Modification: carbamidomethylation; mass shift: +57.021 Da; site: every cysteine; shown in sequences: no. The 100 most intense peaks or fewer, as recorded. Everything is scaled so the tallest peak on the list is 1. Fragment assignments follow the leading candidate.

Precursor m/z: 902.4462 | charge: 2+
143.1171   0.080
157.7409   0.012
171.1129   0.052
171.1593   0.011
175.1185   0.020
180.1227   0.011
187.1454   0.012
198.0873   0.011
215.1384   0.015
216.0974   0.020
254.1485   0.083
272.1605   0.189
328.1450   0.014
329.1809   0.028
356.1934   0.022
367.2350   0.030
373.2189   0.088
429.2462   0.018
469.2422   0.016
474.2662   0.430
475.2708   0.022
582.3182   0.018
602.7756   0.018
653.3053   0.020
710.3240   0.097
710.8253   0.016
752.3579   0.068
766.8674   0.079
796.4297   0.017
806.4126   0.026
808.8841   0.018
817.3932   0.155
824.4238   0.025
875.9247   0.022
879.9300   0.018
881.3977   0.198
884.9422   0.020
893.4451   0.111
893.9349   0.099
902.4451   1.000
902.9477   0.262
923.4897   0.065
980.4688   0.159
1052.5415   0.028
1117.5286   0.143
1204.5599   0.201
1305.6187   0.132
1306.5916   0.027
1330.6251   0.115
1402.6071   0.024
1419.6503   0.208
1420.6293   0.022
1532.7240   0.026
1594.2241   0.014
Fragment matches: 175.1185 y1 +R | 373.2189 y3 +PT | 474.2662 y4 +T | 752.3579 y6 +YD | 881.3977 y7 +E | 980.4688 y8 +V | 1117.5286 y9 +H | 1204.5599 y10 +S | 602.7756 y10²⁺ | 1305.6187 y11 +T | 653.3053 y11²⁺ | 1419.6503 y12 +N | 710.3240 y12²⁺ | 1532.7240 y13 +I | 766.8674 y13²⁺ | 817.3932 y14²⁺ +T | 171.1129 b2 +GI | 272.1605 b3 +T | 824.4238 b8 | 923.4897 b9 +V | 1052.5415 b10 +E | 1330.6251 b12 +YD | 356.1934 y3-NH3 | 1402.6071 y12-NH3 | 808.8841 y14-NH3²⁺ | 254.1485 b3-H2O | 367.2350 b4-H2O | 582.3182 b6-H2O | 806.4126 b8-H2O | 143.1171 a2 | 796.4297 a8 | 893.4451 parent-H2O²⁺ | 893.9349 parent-NH3²⁺ | 902.4451 parent²⁺ | 187.1454 int. IT-CO | 198.0873 int. NT-H2O | 215.1384 int. IT | 216.0974 int. NT | 329.1809 int. TIN | 475.2708 y4+i | 710.8253 y12²⁺+i | 902.9477 parent²⁺+i
Candidate sequences:
1. GITINTSHVEYDTPTR (confident, 99%)
Modifications: none; Monoisotopic mass: 1802.8799 Da; Mass error: -1.1 ppm; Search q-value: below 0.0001; Measured neutral mass: 1802.878 Da

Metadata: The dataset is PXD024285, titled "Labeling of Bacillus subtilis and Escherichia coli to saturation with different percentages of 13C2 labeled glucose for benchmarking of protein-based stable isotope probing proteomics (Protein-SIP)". Species in the dataset: Escherichia coli and Bacillus subtilis subsp. subtilis 6051-HGW. Experimental condition: strain: K12; material: cells; medium: M9 minimal medium with glucose; treatment: glucose-2-13C labeling; dose: 0% 13C2 glucose (natural abundance). The proteins were cleaved with trypsin. Peptides were fragmented with HCD and the spectra were recorded on Q Exactive Plus.